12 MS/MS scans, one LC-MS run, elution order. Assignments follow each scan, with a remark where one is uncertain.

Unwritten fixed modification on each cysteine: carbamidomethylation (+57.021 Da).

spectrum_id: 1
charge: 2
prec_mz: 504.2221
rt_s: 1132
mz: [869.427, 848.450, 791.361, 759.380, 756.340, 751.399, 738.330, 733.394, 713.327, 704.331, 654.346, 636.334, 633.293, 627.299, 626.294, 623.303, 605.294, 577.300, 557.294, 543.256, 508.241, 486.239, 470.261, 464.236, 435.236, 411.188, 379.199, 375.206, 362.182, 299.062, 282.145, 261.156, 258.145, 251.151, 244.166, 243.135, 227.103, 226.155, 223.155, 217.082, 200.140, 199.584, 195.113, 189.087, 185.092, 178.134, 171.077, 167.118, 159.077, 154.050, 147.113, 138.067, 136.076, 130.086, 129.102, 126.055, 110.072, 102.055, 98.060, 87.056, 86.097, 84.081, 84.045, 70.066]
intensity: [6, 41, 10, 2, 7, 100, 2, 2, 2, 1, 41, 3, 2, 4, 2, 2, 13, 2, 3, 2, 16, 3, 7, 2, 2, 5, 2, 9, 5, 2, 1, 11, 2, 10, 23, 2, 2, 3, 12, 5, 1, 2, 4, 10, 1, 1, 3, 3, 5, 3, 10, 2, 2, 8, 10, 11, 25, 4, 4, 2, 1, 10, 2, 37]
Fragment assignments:
- y1, 147.113
- y3, 375.206
- y5, 633.293
- y6, 704.331
- y7, 791.361
- b2, 217.082
- y1-H2O, 129.102
- y1-NH3, 130.086
- y4-H2O, 486.239
- a2, 189.087
- imm(P), 70.066
- imm(E-H2O), 84.045
- imm(K-NH3), 84.081
- imm(E), 102.055
Rank 1: SESAEEPMK, likely, 80%; alternatively SESAEEMPK, long shot, 20%
The peaks leave doubt about the order of one residue pair.
Neutral mass: 1006.430 Da
Likely co-fragmented peptide: HLEYTSEK/2 at m/z 503.75, with b2 251.151, y4 464.236, b4 543.256, y5 627.299, y6 756.340, y7 869.427

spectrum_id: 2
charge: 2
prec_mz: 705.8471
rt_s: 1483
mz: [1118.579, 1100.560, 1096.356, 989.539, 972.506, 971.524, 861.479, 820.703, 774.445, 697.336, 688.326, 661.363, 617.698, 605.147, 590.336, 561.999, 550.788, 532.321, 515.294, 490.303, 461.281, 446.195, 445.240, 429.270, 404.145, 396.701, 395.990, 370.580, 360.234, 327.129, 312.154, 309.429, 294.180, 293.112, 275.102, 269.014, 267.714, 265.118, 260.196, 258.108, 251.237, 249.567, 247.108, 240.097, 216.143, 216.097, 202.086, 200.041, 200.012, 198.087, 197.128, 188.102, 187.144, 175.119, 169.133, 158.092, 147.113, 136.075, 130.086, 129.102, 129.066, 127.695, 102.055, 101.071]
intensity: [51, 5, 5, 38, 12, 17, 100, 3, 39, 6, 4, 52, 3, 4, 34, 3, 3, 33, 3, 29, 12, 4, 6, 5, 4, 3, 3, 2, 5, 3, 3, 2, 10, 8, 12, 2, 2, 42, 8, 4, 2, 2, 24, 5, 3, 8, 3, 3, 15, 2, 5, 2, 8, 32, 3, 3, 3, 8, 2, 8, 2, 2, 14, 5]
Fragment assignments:
- y1, 175.119
- y3, 360.234
- y4, 461.281
- y5, 532.321
- y6, 661.363
- y7, 774.445
- y8, 861.479
- y9, 989.539
- y10, 1118.579
- b2, 293.112
- y1-NH3, 158.092
- y5-NH3, 515.294
- y9-H2O, 971.524
- y9-NH3, 972.506
- y10-H2O, 1100.560
- y10-H2O^2, 550.788
- b2-H2O, 275.102
- b3-H2O, 404.145
- a1, 102.055
- a2, 265.118
- prec-NH3^2, 697.336
- internal-QS-CO, 188.102
- internal-QS-H2O, 198.087
- internal-QS, 216.097
- internal-EQ-H2O, 240.097
- internal-EQ, 258.108
- imm(Q), 101.071
- imm(Y), 136.075
Rank 1: EYEQSLEATGKR, near certain, 99%
Bond coverage: 9 of 11; Neutral mass: 1409.680 Da

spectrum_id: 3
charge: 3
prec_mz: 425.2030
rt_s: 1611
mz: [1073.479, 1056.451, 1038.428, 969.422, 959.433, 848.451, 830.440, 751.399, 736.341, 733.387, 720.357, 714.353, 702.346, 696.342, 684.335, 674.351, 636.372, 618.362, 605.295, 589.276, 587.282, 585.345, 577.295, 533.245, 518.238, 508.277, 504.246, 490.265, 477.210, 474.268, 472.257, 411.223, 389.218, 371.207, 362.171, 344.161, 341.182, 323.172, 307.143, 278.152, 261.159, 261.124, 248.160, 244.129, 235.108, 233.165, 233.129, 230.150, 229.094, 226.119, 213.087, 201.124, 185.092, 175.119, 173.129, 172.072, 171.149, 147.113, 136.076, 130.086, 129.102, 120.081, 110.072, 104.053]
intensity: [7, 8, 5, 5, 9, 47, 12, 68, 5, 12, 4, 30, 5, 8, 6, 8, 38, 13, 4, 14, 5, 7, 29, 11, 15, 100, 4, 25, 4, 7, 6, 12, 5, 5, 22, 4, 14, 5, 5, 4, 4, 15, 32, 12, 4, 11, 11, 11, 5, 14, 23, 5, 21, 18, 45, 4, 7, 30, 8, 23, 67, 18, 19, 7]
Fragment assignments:
- y1, 175.119
- y4, 490.265
- y5, 577.295
- y6, 714.353
- y9, 959.433
- y10, 1073.479
- b2, 201.124
- y4-H2O, 472.257
- y6-H2O, 696.342
- y10-NH3, 1056.451
- a2, 173.129
- internal-NGG, 229.094
- imm(M), 104.053
- imm(H), 110.072
Rank 1: SLNGGMHSLSDR, near certain, 99%
Bond coverage: 6 of 11; Neutral mass: 1272.587 Da

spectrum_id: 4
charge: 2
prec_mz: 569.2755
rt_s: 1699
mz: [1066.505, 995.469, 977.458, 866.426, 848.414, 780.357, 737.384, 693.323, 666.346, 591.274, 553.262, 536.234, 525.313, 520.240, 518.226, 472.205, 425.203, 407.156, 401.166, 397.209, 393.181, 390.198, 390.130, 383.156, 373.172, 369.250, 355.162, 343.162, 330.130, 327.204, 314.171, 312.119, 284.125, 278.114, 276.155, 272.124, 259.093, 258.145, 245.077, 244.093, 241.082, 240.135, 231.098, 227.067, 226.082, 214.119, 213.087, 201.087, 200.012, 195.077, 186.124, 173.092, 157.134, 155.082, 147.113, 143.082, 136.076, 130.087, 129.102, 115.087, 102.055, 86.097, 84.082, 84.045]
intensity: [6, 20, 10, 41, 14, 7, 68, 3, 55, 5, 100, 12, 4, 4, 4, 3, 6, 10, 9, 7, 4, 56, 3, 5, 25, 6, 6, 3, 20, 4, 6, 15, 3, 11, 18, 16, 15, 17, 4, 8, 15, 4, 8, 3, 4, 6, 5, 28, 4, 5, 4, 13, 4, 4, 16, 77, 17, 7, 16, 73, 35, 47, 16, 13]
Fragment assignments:
- y1, 147.113
- y2, 276.155
- y3, 390.198
- y4, 553.262
- y5, 666.346
- y6, 737.384
- y7, 866.426
- y8, 995.469
- y9, 1066.505
- b2, 143.082
- b3, 272.124
- b4, 401.166
- b5, 472.205
- y1-H2O, 129.102
- y1-NH3, 130.087
- y2-H2O, 258.145
- y3-NH3, 373.172
- y4-NH3, 536.234
- y7-H2O, 848.414
- y7-NH3^2, 425.203
- y8-H2O, 977.458
- b4-H2O, 383.156
- a2, 115.087
- internal-AE-CO, 173.092
- internal-AE, 201.087
- internal-NE-H2O, 226.082
- internal-EE-CO, 231.098
- internal-EE-H2O, 241.082
- internal-NE, 244.093
- internal-EE, 259.093
- internal-YN, 278.114
- internal-AEE-H2O, 312.119
- internal-EAL, 314.171
- internal-AEE, 330.130
- internal-YNE, 407.156
- internal-LYNE, 520.240
- imm(E-H2O), 84.045
- imm(K-NH3), 84.082
- imm(L/I), 86.097
- imm(E), 102.055
- imm(Y), 136.076
Rank 1: AAEEALYNEK, near certain, 99%
Bond coverage: 9 of 9; Neutral mass: 1136.536 Da

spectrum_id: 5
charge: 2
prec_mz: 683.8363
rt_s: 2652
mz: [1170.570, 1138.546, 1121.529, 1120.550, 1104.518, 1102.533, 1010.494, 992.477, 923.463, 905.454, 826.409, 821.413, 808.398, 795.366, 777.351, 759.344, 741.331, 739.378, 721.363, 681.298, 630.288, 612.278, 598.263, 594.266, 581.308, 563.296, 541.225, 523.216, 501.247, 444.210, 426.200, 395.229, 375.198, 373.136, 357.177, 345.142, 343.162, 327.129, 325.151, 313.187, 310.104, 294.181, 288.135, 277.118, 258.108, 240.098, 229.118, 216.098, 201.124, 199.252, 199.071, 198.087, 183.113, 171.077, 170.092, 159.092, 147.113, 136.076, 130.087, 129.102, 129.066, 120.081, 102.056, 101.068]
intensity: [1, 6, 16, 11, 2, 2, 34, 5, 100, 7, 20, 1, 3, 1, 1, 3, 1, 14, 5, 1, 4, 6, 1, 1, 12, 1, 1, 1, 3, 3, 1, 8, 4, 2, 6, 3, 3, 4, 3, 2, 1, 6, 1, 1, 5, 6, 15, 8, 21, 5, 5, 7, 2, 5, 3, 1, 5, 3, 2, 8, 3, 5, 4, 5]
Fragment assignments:
- y1, 147.113
- y2, 294.181
- y3, 395.229
- y4, 581.308
- y6, 739.378
- y7, 826.409
- y8, 923.463
- y9, 1010.494
- y10, 1138.546
- b2, 229.118
- b3, 357.177
- b4, 444.210
- y1-H2O, 129.102
- y1-NH3, 130.087
- y4-H2O, 563.296
- y6-H2O, 721.363
- y7-H2O, 808.398
- y8-H2O, 905.454
- y9-H2O, 992.477
- y10-H2O, 1120.550
- y10-NH3, 1121.529
- b4-H2O, 426.200
- a2, 201.124
- internal-QS-H2O, 198.087
- internal-QS, 216.098
- internal-EQ-H2O, 240.098
- internal-EQ, 258.108
- internal-TW, 288.135
- internal-EQS-H2O, 327.129
- internal-PSGT, 343.162
- internal-EQS, 345.142
- internal-PSGTWT, 630.288
- imm(E), 102.056
- imm(F), 120.081
- imm(W), 159.092
Rank 1: VEQSPSGTWTFK, near certain, 99%
Bond coverage: 9 of 11; Neutral mass: 1365.658 Da

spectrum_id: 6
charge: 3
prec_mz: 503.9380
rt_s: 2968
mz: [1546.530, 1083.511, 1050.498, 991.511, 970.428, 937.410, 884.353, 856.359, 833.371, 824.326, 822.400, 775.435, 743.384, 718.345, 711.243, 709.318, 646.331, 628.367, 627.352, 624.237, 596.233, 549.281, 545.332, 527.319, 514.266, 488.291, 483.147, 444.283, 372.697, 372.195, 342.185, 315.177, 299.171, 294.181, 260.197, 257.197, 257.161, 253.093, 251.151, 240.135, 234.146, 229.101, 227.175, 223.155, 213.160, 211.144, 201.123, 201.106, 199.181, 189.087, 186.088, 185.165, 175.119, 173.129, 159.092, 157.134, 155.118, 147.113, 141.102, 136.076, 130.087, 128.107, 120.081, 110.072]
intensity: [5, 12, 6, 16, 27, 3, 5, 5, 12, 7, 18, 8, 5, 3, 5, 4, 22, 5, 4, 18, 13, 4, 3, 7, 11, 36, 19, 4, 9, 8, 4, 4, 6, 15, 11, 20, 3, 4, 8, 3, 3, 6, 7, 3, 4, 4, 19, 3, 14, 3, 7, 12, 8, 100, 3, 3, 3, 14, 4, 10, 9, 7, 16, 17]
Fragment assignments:
- y1, 147.113
- y2, 260.197
- y4, 488.291
- y6, 718.345
- y7, 833.371
- y8, 970.428
- y9, 1083.511
- b2, 201.123
- y1-NH3, 130.087
- a2, 173.129
- internal-VL-CO, 185.165
- internal-LI-CO, 199.181
- internal-PM-CO, 201.106
- internal-VL, 213.160
- internal-LH-CO, 223.155
- internal-LI, 227.175
- internal-PM, 229.101
- internal-LH, 251.151
- internal-HD, 253.093
- internal-PML, 342.185
- internal-HDDD, 483.147
- imm(H), 110.072
Rank 1: TVLILHDDDPMLK, near certain, 99%
Bond coverage: 8 of 12; Neutral mass: 1508.792 Da
Likely co-fragmented peptide: DAAHDGGPYIGYFK/3 at m/z 504.24, with y2 294.181, y4 514.266, b7 624.237, y5 627.352, b9 884.353

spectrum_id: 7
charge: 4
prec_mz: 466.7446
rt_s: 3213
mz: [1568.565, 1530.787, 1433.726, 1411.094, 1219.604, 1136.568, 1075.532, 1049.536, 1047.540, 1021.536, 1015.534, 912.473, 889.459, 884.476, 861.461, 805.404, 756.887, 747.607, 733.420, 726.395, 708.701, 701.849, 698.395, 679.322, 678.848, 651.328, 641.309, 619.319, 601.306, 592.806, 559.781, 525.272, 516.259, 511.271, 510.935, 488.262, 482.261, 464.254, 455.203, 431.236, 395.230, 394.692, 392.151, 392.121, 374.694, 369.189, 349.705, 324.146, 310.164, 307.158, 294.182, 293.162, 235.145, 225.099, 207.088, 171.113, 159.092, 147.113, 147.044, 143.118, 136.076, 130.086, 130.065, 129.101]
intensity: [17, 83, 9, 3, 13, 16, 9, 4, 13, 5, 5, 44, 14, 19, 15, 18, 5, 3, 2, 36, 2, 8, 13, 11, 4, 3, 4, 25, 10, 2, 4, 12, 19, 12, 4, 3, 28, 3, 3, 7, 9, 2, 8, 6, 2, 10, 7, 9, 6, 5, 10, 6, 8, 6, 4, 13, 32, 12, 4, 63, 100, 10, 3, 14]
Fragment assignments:
- y1, 147.113
- y2, 294.182
- y3, 395.230
- y4, 482.261
- y5, 619.319
- y5^2, 310.164
- y6, 805.404
- y8, 1015.534
- y11, 1433.726
- y12, 1530.787
- y12^3, 510.935
- b2, 171.113
- b4, 431.236
- y1-H2O, 129.101
- y1-NH3, 130.086
- y4-H2O, 464.254
- y5-H2O, 601.306
- y6-NH3^2, 394.692
- y12-H2O^2, 756.887
- a2, 143.118
- internal-HS-H2O, 207.088
- internal-HS, 225.099
- internal-WH, 324.146
- internal-PDR, 369.189
- internal-PDRF, 516.259
- internal-PDRFPL, 726.395
- imm(Y), 136.076
- imm(W), 159.092
Rank 1: AVYPDRFPLWHSTFK, near certain, 99%
Bond coverage: 10 of 14; Neutral mass: 1862.949 Da

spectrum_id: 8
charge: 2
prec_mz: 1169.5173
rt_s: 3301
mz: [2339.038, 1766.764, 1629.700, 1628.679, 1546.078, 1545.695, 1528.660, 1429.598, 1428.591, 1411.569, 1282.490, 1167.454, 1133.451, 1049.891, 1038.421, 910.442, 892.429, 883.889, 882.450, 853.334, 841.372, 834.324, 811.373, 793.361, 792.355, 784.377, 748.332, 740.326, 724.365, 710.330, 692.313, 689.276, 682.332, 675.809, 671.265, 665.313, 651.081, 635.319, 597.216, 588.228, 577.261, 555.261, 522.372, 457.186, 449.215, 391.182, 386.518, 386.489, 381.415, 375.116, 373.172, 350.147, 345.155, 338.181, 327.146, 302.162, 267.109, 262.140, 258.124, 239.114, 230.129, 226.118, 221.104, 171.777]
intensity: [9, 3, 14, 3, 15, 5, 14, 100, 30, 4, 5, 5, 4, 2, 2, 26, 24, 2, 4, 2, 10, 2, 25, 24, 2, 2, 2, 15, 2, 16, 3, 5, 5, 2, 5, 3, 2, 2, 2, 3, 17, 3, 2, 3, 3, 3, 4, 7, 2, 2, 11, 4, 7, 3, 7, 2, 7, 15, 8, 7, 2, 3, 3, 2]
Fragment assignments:
- y2, 262.140
- y3, 391.182
- y4, 577.261
- y5, 740.326
- y6, 841.372
- y12, 1428.591
- b2, 258.124
- b3, 345.155
- b6, 710.330
- b7, 811.373
- b8, 910.442
- y3-H2O, 373.172
- y12-NH3, 1411.569
- b3-H2O, 327.146
- b5-H2O, 555.261
- b6-H2O, 692.313
- b7-H2O, 793.361
- b8-H2O, 892.429
- a2, 230.129
- a6, 682.332
- a8, 882.450
- internal-HT-H2O, 221.104
- internal-PGA, 226.118
- internal-HT, 239.114
- internal-EH, 267.109
- internal-HTV, 338.181
- internal-YW, 350.147
- internal-PGAAC, 457.186
- internal-PGAACM, 588.228
Rank 1: WASVEHTVPGAACMTYWEDK, near certain, 99%
Bond coverage: 10 of 19; Neutral mass: 2337.020 Da

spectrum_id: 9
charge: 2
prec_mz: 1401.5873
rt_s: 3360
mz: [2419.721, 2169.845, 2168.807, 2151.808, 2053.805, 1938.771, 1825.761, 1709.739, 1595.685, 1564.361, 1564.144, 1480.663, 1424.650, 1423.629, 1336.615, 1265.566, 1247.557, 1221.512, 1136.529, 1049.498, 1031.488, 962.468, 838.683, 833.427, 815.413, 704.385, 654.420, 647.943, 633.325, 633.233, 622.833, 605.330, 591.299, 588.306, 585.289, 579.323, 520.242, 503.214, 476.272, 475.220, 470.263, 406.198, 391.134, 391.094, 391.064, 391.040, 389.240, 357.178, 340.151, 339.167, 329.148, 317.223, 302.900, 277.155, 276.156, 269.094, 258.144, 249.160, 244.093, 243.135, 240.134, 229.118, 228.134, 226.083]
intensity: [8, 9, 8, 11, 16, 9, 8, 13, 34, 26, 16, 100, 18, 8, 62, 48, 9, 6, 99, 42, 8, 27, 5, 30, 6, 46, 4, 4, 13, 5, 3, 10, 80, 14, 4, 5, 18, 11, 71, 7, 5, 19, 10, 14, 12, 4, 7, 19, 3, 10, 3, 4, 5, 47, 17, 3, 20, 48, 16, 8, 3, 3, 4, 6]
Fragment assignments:
- y2, 276.156
- y3, 389.240
- y4, 476.272
- y5, 591.299
- y6, 704.385
- y7, 833.427
- y8, 962.468
- y9, 1049.498
- y10, 1136.529
- y11, 1265.566
- y12, 1336.615
- y14, 1480.663
- y15, 1595.685
- y16, 1709.739
- y20, 2169.845
- b2, 277.155
- b3, 406.198
- b4, 520.242
- b5, 633.325
- y2-H2O, 258.144
- y7-H2O, 815.413
- y9-H2O, 1031.488
- y11-H2O, 1247.557
- b4-NH3, 503.214
- a2, 249.160
- a5, 605.330
- internal-EN-H2O, 226.083
- internal-NL, 228.134
- internal-LD, 229.118
- internal-LE, 243.135
- internal-EN, 244.093
- internal-LEN-H2O, 339.167
- internal-LEN, 357.178
- internal-LENL, 470.263
Rank 1: YLENLDDDDNDGSAESSEEIDSLEK, near certain, 99%
Bond coverage: 18 of 24; Neutral mass: 2801.160 Da

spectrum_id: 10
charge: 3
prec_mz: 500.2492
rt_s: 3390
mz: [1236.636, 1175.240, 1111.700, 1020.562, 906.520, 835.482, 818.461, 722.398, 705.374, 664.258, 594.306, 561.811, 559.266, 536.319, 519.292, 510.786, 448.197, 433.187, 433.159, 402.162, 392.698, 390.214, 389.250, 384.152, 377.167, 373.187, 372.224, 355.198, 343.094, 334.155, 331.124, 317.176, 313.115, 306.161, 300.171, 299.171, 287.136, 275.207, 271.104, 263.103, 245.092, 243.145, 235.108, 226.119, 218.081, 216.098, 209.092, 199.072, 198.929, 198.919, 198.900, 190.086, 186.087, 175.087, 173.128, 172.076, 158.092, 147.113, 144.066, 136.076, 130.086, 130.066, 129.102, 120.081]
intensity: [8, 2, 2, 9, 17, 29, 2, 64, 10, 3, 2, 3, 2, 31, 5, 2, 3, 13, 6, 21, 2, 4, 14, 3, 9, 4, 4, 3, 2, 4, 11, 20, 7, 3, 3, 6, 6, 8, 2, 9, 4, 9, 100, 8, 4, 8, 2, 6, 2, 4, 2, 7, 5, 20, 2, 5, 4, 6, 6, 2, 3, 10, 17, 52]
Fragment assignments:
- y1, 147.113
- y2, 275.207
- y3, 389.250
- y4, 536.319
- y5, 722.398
- y6, 835.482
- y7, 906.520
- y8, 1020.562
- y8^2, 510.786
- y10, 1236.636
- b2, 263.103
- b6, 664.258
- y1-H2O, 129.102
- y1-NH3, 130.086
- y3-NH3, 372.224
- y4-NH3, 519.292
- y5-NH3, 705.374
- y6-NH3, 818.461
- b2-H2O, 245.092
- a2, 235.108
- internal-NA-CO, 158.092
- internal-NA, 186.087
- internal-TN, 216.098
- internal-NK, 243.145
- internal-TNA, 287.136
- internal-NAL, 299.171
- internal-LW, 300.171
- internal-WF-CO, 306.161
- internal-DTN-H2O, 313.115
- internal-DTN, 331.124
- internal-WF, 334.155
- internal-FNK, 390.214
- internal-DTNA, 402.162
- internal-WFN, 448.197
- imm(F), 120.081
Rank 1: DFDTNALWFNKK, near certain, 99%
Bond coverage: 9 of 11; Neutral mass: 1497.726 Da

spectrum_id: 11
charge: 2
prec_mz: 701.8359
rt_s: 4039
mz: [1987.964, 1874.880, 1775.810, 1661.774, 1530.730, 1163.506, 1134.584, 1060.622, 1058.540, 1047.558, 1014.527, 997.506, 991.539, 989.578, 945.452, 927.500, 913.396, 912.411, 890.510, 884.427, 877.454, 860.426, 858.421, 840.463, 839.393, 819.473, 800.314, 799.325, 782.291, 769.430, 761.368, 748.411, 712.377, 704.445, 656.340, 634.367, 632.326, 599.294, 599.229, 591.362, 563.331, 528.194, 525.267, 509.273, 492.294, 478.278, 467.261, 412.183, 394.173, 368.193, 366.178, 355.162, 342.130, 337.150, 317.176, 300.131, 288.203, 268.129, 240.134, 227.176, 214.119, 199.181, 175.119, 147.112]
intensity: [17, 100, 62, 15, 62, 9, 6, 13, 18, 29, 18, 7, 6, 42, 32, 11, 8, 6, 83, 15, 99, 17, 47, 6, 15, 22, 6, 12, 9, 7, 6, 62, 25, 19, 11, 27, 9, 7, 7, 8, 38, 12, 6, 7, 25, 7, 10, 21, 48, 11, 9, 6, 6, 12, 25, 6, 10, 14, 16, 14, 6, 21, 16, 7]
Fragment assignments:
- y1, 147.112
- y4, 509.273
- y5, 656.340
- y6, 769.430
- y7, 840.463
- y8, 927.500
- y9, 1014.527
- y9-NH3, 997.506
Rank 1: SDWSSAIFSFQK, very likely, 90%
Bond coverage: 7 of 11; Neutral mass: 1401.657 Da
Likely co-fragmented peptide: LGGNAVADIIVFGR/2 at m/z 701.40, with y1 175.119, y4 478.278, y5 591.362, y6 704.445, y7 819.473, y8 890.510, y9 989.578, y10 1060.622

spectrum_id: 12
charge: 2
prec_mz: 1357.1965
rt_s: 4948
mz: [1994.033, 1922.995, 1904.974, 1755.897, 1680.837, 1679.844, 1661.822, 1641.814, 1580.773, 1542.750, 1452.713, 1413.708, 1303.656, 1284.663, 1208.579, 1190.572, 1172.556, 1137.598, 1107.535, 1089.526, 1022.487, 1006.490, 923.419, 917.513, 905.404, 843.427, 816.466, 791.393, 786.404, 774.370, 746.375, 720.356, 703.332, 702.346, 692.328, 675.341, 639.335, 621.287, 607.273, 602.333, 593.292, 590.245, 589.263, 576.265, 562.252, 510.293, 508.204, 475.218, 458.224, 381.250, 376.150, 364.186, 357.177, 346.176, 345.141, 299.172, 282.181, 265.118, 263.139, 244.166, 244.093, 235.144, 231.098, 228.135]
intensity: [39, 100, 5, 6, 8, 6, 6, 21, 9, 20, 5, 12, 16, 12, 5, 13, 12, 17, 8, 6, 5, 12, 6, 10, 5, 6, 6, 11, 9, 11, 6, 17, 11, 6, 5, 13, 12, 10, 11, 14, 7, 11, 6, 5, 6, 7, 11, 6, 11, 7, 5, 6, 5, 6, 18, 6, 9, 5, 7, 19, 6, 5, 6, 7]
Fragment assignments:
- y2, 244.166
- y5, 602.333
- y7, 816.466
- y8, 917.513
- y10, 1137.598
- y11, 1284.663
- y12, 1413.708
- y13, 1542.750
- y14, 1641.814
- y17, 1922.995
- y18, 1994.033
- b2, 263.139
- b3, 364.186
- b5, 607.273
- b6, 720.356
- b7, 791.393
- y17-H2O, 1904.974
- b3-H2O, 346.176
- b4-H2O, 475.218
- b5-H2O, 589.263
- b5-NH3, 590.245
- b6-H2O, 702.346
- b6-NH3, 703.332
- b7-NH3, 774.370
- a2, 235.144
- internal-NI, 228.135
- internal-TE, 231.098
- internal-EN, 244.093
- internal-YT, 265.118
- internal-IAP, 282.181
- internal-NIA, 299.172
- internal-TEN, 345.141
- internal-ENI, 357.177
- internal-PALV, 381.250
- internal-TENI, 458.224
- internal-YTEN, 508.204
- internal-PALVE, 510.293
- internal-PALVEE, 639.335
Rank 1: VYTENIAPALVEEFGYTTIMQVPK, near certain, 99%
Bond coverage: 14 of 23; Neutral mass: 2712.378 Da

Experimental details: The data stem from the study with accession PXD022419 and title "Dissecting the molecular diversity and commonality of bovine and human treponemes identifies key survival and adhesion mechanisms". Sample conditions: organism: Treponema phagedenis; material: cell pellet. The protease used was trypsin. Spectrometer: Q Exactive.